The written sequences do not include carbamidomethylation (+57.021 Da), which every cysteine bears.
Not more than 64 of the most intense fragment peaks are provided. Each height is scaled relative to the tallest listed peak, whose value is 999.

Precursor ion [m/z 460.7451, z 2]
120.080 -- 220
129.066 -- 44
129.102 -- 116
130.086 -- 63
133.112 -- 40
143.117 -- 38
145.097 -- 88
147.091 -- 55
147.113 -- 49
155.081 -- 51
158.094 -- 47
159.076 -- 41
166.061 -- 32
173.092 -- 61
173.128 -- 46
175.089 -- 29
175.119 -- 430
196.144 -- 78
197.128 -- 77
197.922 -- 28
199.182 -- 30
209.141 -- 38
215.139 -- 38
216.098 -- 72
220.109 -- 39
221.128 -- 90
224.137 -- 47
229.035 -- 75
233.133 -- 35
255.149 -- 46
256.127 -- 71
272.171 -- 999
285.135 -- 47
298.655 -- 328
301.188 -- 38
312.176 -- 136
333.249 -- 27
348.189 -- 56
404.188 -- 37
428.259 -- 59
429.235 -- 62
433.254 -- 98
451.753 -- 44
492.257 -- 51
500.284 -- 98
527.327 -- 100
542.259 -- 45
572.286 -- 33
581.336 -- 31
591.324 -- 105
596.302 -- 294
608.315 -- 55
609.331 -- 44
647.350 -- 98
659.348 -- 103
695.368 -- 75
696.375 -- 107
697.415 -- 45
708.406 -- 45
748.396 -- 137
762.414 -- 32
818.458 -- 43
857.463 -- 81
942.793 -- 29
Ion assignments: y1 +R = 175.119, y2 +P = 272.171, y4 +ID = 500.284, y5 +F = 647.350, y6 +T = 748.396, b2 +AT = 173.092, y1-17 = 158.094, y2-17 = 255.149, b2-18 = 155.081, b3-18 = 256.127, a2 = 145.097, immonium F = 120.080
Candidate: ATTFIDPR
Estimated probability: 0.98
PTMs: none; Elemental formula: C41H65N11O13; Precursor error: -0.7 ppm; Explained intensity: 40%; Cleavages seen: 5 of 7; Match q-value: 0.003; Taxon: Homo sapiens; Neutral mass: 919.476 Da

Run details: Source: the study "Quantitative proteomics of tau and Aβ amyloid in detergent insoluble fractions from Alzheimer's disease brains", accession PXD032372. The material is from Homo sapiens. Sample details: material: frontal cortex; clinical group: Alzheimer's disease. The digest was prepared with trypsin. MS/MS on Orbitrap Eclipse, fragmentation by HCD.